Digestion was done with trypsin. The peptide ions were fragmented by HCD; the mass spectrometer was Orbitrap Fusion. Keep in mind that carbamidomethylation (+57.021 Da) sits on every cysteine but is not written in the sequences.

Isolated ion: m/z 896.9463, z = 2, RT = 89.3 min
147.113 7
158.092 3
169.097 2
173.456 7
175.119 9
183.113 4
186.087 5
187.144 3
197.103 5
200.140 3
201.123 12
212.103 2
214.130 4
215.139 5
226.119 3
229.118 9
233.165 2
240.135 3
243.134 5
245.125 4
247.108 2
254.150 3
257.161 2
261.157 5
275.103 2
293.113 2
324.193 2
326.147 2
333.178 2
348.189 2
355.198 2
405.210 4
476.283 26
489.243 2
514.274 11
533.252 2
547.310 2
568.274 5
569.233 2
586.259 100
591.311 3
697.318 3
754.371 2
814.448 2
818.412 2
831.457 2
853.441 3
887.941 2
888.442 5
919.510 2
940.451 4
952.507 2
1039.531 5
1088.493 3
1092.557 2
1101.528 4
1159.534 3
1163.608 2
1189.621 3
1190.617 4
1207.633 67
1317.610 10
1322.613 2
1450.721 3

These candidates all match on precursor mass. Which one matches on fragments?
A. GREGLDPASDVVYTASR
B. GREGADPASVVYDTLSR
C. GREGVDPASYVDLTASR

Best fit: B
Matched ions (b and y): 3 for A, 12 for B and 4 for C.

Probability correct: 99%
Explained peaks:
* 158.092 = y1-NH3
* 169.097 = int. PA
* 175.119 = y1
* 183.113 = int. LS-H2O
* 187.144 = int. TL-CO
* 197.103 = b2-NH3
* 201.123 = int. LS
* 214.130 = b2
* 215.139 = int. TL
* 245.125 = y2-NH3
* 326.147 = b3-NH3
* 355.198 = int. PASV
* 476.283 = y4
* 569.233 = b6-NH3
* 586.259 = b6
* 591.311 = y5
* 754.371 = y6
* 853.441 = y7
* 887.941 = precursor-H2O++
* 940.451 = b10
* 952.507 = y8
* 1189.621 = y11-H2O
* 1190.617 = y11-NH3
* 1207.633 = y11
* 1317.610 = b13
* 1450.721 = y14